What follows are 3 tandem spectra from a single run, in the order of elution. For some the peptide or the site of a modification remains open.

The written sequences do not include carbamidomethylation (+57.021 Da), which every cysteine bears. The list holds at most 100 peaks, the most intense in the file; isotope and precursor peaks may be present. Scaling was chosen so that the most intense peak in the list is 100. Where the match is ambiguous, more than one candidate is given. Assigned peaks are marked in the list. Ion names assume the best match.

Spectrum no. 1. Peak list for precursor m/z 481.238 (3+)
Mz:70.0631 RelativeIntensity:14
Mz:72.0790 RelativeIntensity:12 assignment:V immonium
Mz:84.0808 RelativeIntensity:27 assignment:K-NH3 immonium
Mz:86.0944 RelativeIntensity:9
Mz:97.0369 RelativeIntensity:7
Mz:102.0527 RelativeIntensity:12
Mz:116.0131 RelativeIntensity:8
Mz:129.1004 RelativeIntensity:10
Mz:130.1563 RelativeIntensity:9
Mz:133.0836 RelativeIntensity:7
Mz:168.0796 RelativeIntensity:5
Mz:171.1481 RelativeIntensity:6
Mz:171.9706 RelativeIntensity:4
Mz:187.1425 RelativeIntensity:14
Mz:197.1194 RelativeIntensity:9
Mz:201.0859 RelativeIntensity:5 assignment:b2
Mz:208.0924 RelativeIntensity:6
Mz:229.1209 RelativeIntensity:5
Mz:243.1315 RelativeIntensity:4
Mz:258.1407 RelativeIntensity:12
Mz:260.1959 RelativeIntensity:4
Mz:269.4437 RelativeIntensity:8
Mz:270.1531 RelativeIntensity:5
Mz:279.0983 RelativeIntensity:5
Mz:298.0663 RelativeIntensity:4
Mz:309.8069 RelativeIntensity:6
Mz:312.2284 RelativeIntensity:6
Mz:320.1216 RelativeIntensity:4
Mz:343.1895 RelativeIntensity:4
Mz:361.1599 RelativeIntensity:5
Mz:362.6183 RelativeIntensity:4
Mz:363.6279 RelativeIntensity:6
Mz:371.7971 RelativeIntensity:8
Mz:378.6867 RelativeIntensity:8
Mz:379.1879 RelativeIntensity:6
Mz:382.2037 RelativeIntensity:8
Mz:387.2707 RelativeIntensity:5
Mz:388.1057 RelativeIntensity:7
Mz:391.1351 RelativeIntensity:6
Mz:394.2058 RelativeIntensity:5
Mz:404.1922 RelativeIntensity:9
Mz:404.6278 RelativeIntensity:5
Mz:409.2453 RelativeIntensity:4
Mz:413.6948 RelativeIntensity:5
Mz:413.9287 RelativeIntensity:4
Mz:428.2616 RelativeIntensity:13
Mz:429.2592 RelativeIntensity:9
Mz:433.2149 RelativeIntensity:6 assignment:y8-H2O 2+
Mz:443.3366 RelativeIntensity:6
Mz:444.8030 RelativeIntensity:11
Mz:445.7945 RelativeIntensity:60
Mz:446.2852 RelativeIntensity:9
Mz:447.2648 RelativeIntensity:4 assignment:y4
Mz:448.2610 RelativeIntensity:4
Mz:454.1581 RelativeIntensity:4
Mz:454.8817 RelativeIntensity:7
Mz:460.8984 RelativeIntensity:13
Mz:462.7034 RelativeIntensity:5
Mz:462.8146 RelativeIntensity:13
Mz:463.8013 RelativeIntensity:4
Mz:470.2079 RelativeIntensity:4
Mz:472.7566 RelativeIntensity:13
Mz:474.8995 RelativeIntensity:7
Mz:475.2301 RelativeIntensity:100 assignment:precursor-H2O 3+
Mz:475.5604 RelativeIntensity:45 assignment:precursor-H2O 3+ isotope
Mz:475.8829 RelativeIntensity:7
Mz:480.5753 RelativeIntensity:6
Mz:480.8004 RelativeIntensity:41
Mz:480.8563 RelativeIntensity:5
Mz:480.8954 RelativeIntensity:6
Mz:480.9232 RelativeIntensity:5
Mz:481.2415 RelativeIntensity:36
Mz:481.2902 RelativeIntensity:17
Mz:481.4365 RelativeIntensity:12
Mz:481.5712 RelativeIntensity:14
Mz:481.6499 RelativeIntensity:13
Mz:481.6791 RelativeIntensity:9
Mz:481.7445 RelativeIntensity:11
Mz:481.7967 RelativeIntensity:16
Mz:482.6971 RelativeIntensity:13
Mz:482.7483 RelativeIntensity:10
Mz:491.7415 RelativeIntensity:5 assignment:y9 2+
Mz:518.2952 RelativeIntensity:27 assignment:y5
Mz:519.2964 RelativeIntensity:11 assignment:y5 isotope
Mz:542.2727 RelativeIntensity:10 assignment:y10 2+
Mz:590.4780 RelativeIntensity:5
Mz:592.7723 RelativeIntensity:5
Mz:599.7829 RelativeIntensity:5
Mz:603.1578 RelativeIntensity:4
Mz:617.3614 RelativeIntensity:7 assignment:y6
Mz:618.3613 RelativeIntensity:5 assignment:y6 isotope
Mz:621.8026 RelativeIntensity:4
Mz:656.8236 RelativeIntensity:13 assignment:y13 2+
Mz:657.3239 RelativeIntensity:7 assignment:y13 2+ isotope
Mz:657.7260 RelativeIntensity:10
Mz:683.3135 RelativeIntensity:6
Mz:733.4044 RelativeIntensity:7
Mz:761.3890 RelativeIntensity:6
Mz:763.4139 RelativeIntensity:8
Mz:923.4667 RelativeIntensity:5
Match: EAGTTVEVVAAQTK, carrying a calcium ion in place of two protons (+37.947 Da) at an undetermined site
Est. probability: 0.30
Measured neutral mass: 1440.692 Da

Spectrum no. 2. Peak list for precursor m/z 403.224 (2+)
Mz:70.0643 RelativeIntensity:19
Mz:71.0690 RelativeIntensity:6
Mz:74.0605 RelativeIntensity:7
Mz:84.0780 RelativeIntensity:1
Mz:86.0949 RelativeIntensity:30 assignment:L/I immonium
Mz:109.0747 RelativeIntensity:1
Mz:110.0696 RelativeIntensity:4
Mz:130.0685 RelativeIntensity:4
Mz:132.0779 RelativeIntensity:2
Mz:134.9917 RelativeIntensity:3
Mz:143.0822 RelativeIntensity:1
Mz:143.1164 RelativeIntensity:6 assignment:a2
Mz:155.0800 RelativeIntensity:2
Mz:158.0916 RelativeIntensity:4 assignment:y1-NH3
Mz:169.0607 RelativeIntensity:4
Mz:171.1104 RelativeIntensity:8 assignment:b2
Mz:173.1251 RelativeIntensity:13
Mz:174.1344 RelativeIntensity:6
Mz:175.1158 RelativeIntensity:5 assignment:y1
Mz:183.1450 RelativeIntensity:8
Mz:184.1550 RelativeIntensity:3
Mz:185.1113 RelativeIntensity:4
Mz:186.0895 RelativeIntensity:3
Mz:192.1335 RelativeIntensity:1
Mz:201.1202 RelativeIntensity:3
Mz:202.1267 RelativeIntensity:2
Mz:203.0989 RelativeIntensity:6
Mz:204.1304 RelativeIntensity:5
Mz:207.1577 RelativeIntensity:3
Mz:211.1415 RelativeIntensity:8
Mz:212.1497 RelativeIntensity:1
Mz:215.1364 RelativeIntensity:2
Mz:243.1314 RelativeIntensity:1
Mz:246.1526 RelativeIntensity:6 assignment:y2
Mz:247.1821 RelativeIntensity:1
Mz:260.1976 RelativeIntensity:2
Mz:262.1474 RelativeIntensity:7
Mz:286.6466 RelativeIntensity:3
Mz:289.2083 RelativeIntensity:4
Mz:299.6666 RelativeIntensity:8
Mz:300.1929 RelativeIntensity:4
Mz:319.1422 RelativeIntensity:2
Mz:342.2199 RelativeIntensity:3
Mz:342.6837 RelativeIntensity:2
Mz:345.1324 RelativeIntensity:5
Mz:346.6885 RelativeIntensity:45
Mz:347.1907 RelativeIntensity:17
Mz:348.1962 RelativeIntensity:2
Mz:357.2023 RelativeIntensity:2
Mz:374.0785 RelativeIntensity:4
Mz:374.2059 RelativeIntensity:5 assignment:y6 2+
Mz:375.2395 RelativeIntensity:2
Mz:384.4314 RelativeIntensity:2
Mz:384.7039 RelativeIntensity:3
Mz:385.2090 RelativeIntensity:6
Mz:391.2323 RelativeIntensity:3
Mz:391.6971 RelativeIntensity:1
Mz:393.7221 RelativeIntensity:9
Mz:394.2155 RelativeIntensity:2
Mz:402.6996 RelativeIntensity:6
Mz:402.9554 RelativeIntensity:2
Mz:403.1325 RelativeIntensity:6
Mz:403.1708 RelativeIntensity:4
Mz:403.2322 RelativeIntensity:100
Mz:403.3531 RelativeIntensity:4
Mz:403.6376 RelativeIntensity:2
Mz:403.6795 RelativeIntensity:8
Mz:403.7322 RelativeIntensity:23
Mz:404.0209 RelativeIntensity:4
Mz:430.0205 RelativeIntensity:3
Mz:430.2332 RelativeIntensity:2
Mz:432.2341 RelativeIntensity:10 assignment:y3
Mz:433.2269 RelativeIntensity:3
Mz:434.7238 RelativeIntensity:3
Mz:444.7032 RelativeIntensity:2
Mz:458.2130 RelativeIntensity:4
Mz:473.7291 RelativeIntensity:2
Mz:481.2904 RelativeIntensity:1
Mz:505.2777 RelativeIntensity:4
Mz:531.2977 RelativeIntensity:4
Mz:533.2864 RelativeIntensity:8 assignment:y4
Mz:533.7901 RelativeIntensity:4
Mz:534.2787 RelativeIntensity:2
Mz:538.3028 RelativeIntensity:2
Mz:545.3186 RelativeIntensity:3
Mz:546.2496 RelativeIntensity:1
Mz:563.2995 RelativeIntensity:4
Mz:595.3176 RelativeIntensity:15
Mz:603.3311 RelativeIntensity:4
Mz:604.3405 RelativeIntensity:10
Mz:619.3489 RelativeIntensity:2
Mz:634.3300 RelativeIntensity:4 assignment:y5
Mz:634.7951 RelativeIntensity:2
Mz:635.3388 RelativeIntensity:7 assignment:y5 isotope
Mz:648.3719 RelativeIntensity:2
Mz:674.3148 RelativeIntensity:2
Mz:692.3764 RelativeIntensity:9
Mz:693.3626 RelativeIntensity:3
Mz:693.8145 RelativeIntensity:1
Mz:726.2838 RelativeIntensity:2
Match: GLTTWAR as its M+1 isotope
Est. probability: 0.80
Measured neutral mass: 804.433 Da (M+1 peak)

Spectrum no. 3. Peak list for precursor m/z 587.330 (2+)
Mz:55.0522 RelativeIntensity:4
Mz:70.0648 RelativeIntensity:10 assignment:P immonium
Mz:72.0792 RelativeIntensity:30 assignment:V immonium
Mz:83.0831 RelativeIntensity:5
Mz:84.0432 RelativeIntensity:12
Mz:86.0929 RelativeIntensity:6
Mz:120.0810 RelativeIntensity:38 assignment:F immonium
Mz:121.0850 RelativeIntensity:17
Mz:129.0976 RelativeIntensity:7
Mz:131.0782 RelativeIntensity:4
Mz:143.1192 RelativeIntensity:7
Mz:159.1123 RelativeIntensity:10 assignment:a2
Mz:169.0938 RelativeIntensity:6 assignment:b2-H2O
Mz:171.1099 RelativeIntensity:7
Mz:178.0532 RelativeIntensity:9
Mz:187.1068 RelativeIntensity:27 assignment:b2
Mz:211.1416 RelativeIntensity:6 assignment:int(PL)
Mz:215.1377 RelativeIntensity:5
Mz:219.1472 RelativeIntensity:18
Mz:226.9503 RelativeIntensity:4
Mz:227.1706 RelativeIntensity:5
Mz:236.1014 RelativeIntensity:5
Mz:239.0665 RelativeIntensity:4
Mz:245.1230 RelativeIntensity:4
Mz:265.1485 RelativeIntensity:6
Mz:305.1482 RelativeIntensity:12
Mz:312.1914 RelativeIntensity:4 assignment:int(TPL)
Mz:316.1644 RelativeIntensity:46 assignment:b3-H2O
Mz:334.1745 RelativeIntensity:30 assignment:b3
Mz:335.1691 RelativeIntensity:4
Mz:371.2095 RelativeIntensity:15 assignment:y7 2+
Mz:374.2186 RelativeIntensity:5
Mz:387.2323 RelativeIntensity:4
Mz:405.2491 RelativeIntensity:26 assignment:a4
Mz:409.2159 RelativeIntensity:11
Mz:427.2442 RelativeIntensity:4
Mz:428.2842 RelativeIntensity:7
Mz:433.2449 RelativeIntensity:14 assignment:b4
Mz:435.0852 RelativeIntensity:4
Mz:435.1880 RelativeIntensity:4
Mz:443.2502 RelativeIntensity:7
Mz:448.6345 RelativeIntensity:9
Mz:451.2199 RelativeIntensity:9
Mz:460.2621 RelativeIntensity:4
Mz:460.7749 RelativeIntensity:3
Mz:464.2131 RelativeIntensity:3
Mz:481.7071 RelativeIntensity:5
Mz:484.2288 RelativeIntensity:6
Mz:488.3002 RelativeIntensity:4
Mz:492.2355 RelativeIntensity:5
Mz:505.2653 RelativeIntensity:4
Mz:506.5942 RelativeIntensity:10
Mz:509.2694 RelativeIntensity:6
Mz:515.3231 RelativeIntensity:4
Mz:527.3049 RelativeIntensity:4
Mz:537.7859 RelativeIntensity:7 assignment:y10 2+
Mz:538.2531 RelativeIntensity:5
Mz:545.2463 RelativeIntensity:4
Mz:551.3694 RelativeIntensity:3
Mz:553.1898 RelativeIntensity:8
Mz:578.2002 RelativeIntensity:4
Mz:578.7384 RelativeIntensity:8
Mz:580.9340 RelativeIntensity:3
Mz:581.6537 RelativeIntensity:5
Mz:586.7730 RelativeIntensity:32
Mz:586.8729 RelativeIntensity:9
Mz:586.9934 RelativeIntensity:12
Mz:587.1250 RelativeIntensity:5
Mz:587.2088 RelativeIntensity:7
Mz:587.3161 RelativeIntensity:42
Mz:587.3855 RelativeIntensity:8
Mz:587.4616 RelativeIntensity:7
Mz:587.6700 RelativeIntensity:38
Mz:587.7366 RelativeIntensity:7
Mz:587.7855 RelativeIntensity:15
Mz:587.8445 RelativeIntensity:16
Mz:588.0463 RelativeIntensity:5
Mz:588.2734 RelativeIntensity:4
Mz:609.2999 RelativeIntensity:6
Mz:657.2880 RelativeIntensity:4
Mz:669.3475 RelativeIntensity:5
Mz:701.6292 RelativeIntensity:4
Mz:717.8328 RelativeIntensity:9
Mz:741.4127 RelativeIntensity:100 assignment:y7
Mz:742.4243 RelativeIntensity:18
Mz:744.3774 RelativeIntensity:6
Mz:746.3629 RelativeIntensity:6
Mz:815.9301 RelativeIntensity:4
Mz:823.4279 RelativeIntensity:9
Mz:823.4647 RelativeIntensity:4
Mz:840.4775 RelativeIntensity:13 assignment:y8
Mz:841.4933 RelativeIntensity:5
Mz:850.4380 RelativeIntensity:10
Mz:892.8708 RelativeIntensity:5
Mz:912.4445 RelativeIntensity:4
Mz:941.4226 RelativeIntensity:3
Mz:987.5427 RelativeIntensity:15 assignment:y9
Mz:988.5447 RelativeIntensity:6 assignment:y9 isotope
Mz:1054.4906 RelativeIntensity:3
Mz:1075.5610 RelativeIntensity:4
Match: VSFVPADTPLK
Est. probability: 0.50
Measured neutral mass: 1172.645 Da

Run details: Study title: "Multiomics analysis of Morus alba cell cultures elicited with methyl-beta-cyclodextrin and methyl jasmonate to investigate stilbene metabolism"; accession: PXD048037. The sample is from Morus alba. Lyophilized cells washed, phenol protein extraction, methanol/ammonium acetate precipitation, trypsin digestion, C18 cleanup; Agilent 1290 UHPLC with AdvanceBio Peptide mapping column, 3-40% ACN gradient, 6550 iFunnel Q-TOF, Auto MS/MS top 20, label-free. Peptides were generated by digestion with trypsin. Spectra from 6550 iFunnel Q-TOF LC/MS, fragmentation method CID.